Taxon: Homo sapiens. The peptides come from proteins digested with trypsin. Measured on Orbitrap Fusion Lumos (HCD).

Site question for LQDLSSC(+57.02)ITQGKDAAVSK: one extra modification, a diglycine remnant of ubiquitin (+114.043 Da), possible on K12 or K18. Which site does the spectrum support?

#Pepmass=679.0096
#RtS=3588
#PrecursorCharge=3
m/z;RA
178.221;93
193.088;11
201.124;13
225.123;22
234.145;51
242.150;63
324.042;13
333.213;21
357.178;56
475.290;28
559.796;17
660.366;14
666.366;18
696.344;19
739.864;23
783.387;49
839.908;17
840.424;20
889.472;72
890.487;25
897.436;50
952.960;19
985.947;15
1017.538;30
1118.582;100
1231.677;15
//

Result: site K12, LQDLSSC(+57.02)ITQGK(+114.04)DAAVSK. The ions y2+ at 234.145, y3+ at 333.213 and y5+ at 475.290 fit K12 and not K18.

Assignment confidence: 0.99
Peak annotations: 1118.582 (y10+), 889.472 (y8+), 242.150 (b2+), 357.178 (b3+), 234.145 (y2+), 897.436 (y16++), 783.387 (y14++), 1017.538 (y9+), 475.290 (y5+), 739.864 (y13++), 225.123 (b2-NH3+), 333.213 (y3+), 952.960 (y17-NH3++), 696.344 (y12++), 559.796 (y10++), 1231.677 (y11+), 201.124 (int(LS))